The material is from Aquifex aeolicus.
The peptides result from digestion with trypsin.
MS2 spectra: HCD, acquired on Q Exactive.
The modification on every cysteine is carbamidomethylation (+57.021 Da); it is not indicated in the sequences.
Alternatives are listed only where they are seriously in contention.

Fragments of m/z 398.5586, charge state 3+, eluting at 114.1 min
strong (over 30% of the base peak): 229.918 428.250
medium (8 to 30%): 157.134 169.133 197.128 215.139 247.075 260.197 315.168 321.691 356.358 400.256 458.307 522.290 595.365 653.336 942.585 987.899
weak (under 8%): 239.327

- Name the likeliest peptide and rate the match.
  KGEILMDFIK (99%)

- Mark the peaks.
  428.250 = b4, 653.336 = y5, 522.290 = y4, 400.256 = a4, 260.197 = y2, 315.168 = b3

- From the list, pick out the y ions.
  y2, y4 and y5.

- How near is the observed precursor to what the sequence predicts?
  The calculated m/z comes out at 398.5581, for an error of +1.2 ppm.

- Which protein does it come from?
  Gfo/Idh/MocA-like oxidoreductase N-terminal domain-containing protein (aq_440, O66751), residues 205 to 214.